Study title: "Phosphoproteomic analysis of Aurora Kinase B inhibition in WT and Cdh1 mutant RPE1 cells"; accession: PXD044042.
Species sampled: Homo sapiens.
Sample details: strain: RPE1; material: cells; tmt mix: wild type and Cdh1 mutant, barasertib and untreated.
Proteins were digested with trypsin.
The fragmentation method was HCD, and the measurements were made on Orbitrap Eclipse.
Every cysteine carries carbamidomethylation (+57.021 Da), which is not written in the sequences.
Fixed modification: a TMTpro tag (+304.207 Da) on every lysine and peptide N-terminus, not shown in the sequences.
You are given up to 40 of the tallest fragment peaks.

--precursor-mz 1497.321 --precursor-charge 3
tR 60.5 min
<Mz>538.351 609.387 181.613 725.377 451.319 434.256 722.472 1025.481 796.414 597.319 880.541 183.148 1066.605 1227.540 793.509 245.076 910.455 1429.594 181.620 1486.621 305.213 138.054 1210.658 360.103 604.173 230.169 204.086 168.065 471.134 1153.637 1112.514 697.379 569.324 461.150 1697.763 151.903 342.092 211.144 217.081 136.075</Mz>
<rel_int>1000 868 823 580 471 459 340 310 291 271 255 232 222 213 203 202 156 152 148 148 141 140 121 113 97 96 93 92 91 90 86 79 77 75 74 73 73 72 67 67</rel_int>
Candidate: EYQANDSDSDGPILYTDDEDEDEDEDGSGESALASK, 0.99
Elemental formula: C172[13C]14H279N41[15N]4O83
Theoretical neutral mass: 4488.9345 Da
Backbone bonds with an ion: 19 of 35
From protein: Phosphatase and actin regulator 2 (PHACTR2, O75167)
Protein positions: 437-472
Precursor neutral mass: 4488.941 Da
Fragment annotation: imm(Y) = 136.08, PI-28 internal = 183.15, PI internal = 211.14, TD internal = 217.08, DE internal = 245.08, cleaved tag = 305.21, DDE-18 internal = 342.09, DDE internal = 360.10, b1 = 434.26, y1 = 451.32, TDDE internal = 461.15, y2 = 538.35, a2 = 569.32, b2 = 597.32, y3 = 609.39, a3 = 697.38, y4 = 722.47, b3 = 725.38, y5 = 793.51, b4 = 796.41, y6 = 880.54, b5 = 910.46, b6 = 1025.48, y8 = 1066.61, b7 = 1112.51, y9 = 1153.64, y10 = 1210.66, b8 = 1227.54, b10 = 1429.59, b11 = 1486.62